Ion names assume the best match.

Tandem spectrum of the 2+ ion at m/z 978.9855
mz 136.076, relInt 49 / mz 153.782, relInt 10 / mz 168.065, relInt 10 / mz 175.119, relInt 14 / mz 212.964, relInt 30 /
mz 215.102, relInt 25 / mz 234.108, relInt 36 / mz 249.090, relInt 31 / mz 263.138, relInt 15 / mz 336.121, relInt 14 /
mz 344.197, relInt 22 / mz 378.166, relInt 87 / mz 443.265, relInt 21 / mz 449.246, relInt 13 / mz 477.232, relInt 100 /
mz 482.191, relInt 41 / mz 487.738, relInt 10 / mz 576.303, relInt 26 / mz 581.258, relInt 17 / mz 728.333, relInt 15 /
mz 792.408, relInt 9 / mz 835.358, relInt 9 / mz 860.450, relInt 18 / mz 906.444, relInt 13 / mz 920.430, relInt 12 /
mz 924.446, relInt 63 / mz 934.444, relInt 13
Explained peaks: 234.108 [y2 +SQ], 482.191 [y4 +TM[Oxidation]], 581.258 [y5 +V], 728.333 [y6 +F], 924.446 [y8 +PV], 215.102 [b2 +DV], 378.166 [b3 +Y], 477.232 [b4 +V], 576.303 [b5 +V], 920.430 [b8 +TDQ], 860.450 [y8-CH4SO], 906.444 [y8-H2O], 249.090 [int. TM[Oxidation]], 263.138 [int. VY], 336.121 [int. TM[Oxidation]S], 344.197 [int. PVF], 443.265 [int. PVFV], 136.076 [imm Y]
Putative peptide: DVYVVTDQIPVFVTM[Oxidation]SQ
Reliability: firm, 99%
Next best: nothing close
Calculated mass: 1955.9550 Da
Matched intensity: 84%
Bond coverage: 10 of 16
Taxon: Bos taurus
Residues the ladder does not order: D1-V2, T6-Q8, P10-V11, T14-M15, S16-Q17

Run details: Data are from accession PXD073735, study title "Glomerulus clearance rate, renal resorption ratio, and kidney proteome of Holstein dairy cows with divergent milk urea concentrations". Source species: Bos taurus. Digestion of the proteins employed trypsin. Data acquired on Q Exactive HF.